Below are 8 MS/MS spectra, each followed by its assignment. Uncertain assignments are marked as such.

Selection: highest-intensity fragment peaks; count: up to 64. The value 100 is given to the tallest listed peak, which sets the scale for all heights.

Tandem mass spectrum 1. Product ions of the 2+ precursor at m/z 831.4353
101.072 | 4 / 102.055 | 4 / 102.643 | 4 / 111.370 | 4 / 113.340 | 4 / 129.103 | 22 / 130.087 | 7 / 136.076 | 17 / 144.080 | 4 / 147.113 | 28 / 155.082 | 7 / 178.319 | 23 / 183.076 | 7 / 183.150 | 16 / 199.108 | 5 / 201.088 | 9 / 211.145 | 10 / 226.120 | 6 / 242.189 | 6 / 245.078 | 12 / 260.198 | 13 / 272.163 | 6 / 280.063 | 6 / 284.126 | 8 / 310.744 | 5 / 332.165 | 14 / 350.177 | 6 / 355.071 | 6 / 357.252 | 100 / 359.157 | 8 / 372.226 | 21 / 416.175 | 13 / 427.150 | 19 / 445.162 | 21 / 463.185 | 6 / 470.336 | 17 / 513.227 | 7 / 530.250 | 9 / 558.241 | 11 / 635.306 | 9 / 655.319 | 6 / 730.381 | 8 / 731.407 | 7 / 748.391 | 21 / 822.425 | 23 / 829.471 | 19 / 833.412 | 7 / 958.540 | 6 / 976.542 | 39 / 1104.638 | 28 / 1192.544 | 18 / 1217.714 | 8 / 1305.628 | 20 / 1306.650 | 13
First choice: EAQ[Deamidated]DIKFTEEIPLK (prob. 0.98)
Elemental formula: C75H120N16O26
Error: +0.0 ppm
Assigned peaks:
- 102.055: a1
- 129.103: y1-H2O
- 130.087: y1-NH3
- 147.113: y1
- 183.076: b2-H2O
- 183.150: internal-IP-CO
- 201.088: b2
- 211.145: internal-IP
- 242.189: y2-H2O
- 245.078: internal-Q[Deamidated]D
- 260.198: y2
- 357.252: y3
- 427.150: b4-H2O
- 445.162: b4
- 470.336: y4
- 530.250: a5
- 558.241: b5
- 829.471: y7
- 833.412: b7
- 976.542: y8
- 1104.638: y9
- 1192.544: b10
- 1217.714: y10
- 1305.628: b11

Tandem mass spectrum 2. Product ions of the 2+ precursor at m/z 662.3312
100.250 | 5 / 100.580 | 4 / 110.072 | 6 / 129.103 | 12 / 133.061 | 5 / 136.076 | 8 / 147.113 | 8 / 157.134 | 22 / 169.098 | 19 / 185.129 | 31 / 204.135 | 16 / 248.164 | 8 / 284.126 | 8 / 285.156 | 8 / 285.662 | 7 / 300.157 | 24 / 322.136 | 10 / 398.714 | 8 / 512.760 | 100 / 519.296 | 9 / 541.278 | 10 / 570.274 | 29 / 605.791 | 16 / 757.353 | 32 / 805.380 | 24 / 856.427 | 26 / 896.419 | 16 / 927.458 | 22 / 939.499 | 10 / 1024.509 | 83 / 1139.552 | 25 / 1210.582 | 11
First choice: LADPAVTDFPAGK plus a sodium ion in place of a proton (+21.982 Da), site not determined (prob. 0.90)
Assigned peaks:
- 129.103: y1-H2O
- 147.113: y1
- 157.134: a2
- 169.098: internal-PA
- 185.129: b2
- 204.135: y2
- 284.126: internal-ADP
- 300.157: b3
- 512.760: y10^2
- 519.296: y5
- 570.274: y11^2
- 605.791: y12^2
- 757.353: y7
- 805.380: b8
- 856.427: y8
- 927.458: y9
- 1024.509: y10
- 1210.582: y12

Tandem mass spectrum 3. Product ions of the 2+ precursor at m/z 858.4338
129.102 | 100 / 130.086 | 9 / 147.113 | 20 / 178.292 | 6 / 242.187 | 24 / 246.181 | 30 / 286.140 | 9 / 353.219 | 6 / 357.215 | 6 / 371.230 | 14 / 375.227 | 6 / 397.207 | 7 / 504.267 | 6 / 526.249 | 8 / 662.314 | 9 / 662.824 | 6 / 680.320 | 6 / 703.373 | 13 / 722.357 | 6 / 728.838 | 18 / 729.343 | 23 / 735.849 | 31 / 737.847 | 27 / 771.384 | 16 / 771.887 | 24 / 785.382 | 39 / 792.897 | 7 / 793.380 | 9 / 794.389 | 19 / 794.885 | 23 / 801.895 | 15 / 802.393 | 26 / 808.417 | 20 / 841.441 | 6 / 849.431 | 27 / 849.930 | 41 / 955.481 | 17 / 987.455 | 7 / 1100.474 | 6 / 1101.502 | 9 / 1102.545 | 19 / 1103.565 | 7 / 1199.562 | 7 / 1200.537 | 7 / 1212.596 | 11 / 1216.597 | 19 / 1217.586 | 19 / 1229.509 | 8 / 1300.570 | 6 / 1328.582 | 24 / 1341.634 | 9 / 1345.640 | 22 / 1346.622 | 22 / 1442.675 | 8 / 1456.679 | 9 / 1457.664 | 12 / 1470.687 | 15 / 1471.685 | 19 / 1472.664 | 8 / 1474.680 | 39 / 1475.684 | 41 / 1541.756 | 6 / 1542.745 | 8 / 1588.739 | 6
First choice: no confident match

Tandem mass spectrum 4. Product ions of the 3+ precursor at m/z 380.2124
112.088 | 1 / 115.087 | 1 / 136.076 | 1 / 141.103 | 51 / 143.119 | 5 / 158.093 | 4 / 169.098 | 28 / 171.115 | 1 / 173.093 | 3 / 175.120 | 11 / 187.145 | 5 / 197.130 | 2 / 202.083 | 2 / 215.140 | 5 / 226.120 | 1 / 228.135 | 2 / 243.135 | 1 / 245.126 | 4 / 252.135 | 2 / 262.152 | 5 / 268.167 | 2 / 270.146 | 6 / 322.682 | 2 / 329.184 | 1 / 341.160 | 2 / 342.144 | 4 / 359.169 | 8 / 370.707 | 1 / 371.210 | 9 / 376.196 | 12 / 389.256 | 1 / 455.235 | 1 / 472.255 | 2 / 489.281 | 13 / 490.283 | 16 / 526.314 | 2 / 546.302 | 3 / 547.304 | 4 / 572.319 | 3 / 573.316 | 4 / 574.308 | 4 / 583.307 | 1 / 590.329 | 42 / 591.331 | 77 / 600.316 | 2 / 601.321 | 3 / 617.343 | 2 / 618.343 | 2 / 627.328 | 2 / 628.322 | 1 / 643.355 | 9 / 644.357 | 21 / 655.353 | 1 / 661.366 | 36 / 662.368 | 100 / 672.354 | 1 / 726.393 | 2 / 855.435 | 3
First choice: AVIEAEHTLR (prob. 0.90)
Elemental formula: C49H83N15O16
Error: +1.0 ppm
Termini: one end was not made by the enzyme
Assigned peaks:
- 112.088: imm R-NH3
- 143.119: a2
- 158.093: y1-NH3
- 171.115: b2
- 175.120: y1
- 389.256: y3
- 526.314: y4
- 655.353: y5
- 726.393: y6
- 855.435: y7

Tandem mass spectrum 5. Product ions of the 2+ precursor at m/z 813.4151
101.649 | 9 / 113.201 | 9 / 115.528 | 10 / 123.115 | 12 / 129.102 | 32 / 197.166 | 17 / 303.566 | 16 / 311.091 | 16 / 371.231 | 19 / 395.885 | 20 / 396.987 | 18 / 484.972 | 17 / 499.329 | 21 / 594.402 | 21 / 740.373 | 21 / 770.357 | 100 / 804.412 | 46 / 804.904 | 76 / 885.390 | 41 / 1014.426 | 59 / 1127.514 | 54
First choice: KELKLEN[Deamidated]HQENSR (prob. 0.85)
Elemental formula: C67H112N22O25
Error: -0.8 ppm
Assigned peaks:
- 371.231: b3
- 499.329: b4
- 594.402: b5-H2O
- 740.373: y12-H2O^2
- 770.357: y6
- 804.412: parent-H2O^2
- 804.904: parent-NH3^2
- 885.390: y7
- 1014.426: y8
- 1127.514: y9

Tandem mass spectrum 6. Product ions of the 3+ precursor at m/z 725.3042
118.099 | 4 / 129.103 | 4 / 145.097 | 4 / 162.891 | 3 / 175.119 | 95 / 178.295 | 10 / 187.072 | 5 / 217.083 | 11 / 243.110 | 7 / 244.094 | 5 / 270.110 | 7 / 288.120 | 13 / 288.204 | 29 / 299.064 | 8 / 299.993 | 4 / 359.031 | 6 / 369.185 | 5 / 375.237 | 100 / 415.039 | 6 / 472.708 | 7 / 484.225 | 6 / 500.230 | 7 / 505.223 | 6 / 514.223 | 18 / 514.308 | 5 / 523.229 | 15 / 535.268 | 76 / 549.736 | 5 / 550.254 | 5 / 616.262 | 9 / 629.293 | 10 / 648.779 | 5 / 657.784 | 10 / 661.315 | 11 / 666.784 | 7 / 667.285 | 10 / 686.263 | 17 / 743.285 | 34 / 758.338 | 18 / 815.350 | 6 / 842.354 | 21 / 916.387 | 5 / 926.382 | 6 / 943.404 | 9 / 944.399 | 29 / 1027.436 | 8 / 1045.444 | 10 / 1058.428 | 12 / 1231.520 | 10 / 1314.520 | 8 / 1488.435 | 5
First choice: AGNEKEEGETADTVGC[Trioxidation]C[Carbamidomethyl]SLR (prob. 0.90)
Elemental formula: C82H136N26O39S2
Error: +0.4 ppm
Assigned peaks:
- 175.119: y1
- 187.072: internal-EG
- 217.083: internal-DT
- 243.110: b3
- 244.094: internal-NE
- 270.110: internal-GET-H2O
- 288.120: internal-GET
- 288.204: y2
- 375.237: y3
- 472.708: b9^2
- 514.223: b10-H2O^2
- 523.229: b10^2
- 535.268: y4
- 549.736: b11-H2O^2
- 616.262: b12^2
- 629.293: b6
- 657.784: b13-H2O^2
- 666.784: b13^2
- 667.285: b13^2 isotope
- 686.263: y5
- 743.285: y6
- 758.338: b7
- 815.350: b8
- 842.354: y7
- 926.382: b9-H2O
- 943.404: y8
- 944.399: b9
- 1027.436: b10-H2O
- 1045.444: b10
- 1058.428: y9
- 1231.520: b12

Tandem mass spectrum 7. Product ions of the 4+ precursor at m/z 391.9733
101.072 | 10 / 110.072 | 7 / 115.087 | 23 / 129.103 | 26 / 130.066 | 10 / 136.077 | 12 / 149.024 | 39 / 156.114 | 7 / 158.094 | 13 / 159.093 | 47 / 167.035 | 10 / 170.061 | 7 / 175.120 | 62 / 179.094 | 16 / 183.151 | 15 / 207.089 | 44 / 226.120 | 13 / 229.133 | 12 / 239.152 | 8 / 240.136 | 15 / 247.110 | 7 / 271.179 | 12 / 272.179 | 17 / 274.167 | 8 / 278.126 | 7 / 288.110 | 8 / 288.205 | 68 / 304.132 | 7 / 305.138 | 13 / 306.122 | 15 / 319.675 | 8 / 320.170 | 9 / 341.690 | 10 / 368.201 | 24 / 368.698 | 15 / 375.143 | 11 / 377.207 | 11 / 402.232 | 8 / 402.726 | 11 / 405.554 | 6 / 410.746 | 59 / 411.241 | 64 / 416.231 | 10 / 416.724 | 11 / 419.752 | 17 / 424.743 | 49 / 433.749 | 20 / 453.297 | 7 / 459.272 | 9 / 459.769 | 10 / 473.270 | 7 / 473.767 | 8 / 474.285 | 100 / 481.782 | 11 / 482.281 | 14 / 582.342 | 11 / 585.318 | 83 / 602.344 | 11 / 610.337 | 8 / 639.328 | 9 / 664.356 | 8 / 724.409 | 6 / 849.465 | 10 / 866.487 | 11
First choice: QKQN[Deamidated]RPIPQWIR (prob. 0.50); or QKQ[Deamidated]NRPIPQWIR (prob. 0.40); or Q[Deamidated]KQNRPIPQWIR (prob. 0.10)
The fragments leave the site open.
Assigned peaks (top candidate):
- 101.072: a1
- 158.094: y1-NH3
- 159.093: imm W
- 175.120: y1
- 226.120: internal-PQ
- 229.133: y3-NH3^2
- 239.152: b2-H2O
- 240.136: b2-NH3
- 271.179: y2-NH3
- 288.205: y2
- 319.675: b5-H2O^2
- 320.170: b5-NH3^2
- 341.690: y5-NH3^2
- 368.201: b6-H2O^2
- 377.207: b6^2
- 424.743: b7-H2O^2
- 433.749: b7^2
- 473.270: b8-H2O^2
- 473.767: b8-NH3^2
- 474.285: y3
- 585.318: y4-NH3
- 602.344: y4
- 639.328: b5-NH3
- 849.465: b7-NH3
- 866.487: b7

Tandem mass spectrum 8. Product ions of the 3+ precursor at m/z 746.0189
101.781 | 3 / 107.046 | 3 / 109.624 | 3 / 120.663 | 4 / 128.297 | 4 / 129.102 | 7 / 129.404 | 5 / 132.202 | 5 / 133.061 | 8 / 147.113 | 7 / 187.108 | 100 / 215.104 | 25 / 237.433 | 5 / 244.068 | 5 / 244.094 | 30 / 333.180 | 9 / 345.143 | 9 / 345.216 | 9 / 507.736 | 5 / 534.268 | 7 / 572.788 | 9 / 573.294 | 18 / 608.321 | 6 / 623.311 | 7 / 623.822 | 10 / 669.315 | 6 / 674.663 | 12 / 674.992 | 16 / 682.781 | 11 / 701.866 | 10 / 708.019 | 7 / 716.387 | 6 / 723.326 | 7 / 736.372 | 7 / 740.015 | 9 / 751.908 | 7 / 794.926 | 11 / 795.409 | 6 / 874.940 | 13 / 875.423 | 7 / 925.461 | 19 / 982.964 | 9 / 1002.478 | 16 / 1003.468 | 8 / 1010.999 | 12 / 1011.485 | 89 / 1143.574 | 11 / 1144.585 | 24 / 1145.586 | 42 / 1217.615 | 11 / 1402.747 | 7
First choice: DVGDTC[Carbamidomethyl]SVGKKDEEQAALGQ[Deamidated]K (prob. 0.90)
Elemental formula: C90H150N26O38S
Error: +1.1 ppm
Assigned peaks:
- 129.102: y1-H2O
- 147.113: y1
- 187.108: a2
- 215.104: b2
- 333.180: y3
- 674.663: y19^3
- 674.992: y19^3 isotope
- 701.866: y13^2
- 716.387: y7
- 740.015: parent-H2O^3
- 794.926: y15^2
- 874.940: y16^2
- 925.461: y17^2
- 982.964: y18^2
- 1002.478: y19-H2O^2
- 1011.485: y19^2
- 1217.615: y11
- 1402.747: y13

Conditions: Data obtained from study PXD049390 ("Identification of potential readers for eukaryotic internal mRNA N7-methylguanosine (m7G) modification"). Sample species: Homo sapiens. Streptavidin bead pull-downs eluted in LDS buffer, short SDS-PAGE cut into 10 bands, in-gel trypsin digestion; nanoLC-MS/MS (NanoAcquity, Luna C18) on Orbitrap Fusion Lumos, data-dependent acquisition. The protease used was trypsin. Instrument = Orbitrap Fusion Lumos.